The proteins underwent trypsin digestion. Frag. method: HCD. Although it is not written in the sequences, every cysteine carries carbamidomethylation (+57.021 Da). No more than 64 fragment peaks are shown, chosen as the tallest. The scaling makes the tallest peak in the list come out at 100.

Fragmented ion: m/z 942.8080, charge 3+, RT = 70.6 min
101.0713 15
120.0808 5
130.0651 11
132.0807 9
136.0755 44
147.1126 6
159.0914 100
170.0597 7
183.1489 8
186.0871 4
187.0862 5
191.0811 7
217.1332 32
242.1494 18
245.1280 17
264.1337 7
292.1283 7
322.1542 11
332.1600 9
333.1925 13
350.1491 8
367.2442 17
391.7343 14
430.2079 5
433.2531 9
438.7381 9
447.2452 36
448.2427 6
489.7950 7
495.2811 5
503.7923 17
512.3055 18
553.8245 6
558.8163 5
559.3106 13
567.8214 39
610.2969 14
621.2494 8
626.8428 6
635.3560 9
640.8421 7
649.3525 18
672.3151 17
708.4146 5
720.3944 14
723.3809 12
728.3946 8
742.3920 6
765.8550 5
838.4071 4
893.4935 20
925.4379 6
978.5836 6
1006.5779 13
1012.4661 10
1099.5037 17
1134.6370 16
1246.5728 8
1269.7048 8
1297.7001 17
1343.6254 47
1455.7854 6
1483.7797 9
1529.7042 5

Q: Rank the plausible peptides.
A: PLRLGGNGQLQYWPFSSSDLYNWK
Estimated probability: 0.99

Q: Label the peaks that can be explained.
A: 159.0914 = Imm-W, 1343.6254 = y11, 136.0755 = Imm-Y, 567.8214 = b11²⁺, 217.1332 = int(PF-CO), 893.4935 = b9, 242.1494 = int(QL), 649.3525 = b12²⁺, 503.7923 = b10²⁺, 245.1280 = int(PF), 1099.5037 = y9, 672.3151 = y11²⁺, 1297.7001 = b12, 367.2442 = b3, 1134.6370 = b11, 101.0713 = Imm-Q, 610.2969 = y4, 559.3106 = b11-NH3²⁺, 1006.5779 = b10, 333.1925 = y2, 723.3809 = y5, 322.1542 = int(YW-CO), 1012.4661 = y8, 1483.7797 = b13, 332.1600 = int(PFS), 438.7381 = b9-NH3²⁺, 621.2494 = int(PFSSSD), 350.1491 = int(YW), 1269.7048 = a12, 183.1489 = a2, 1246.5728 = y10, 640.8421 = b12-NH3²⁺, 292.1283 = int(QY), 264.1337 = int(QY-CO), 742.3920 = b13²⁺, 147.1126 = y1, 925.4379 = y7, 978.5836 = a10, 1455.7854 = a13, 708.4146 = b7, 495.2811 = b10-NH3²⁺, 558.8163 = b11-H2O²⁺, 430.2079 = y3-NH3, 120.0808 = Imm-F, 1529.7042 = y12, 838.4071 = y6, 186.0871 = int(GQ)

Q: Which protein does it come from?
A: Gag-Pol polyprotein (A0A240FAT1, Mus musculus), residues 215 to 238 (other genes whose proteins hold it: 10).

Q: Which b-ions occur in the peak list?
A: b3, b7, b9, b10, b11, b12 and b13.

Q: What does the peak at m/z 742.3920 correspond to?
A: It is b13²⁺ at m/z 742.3920: the first 13 residues (PLRLGGNGQLQYW), charge 2+.

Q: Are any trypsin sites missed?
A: The sequence shows 1: after R3.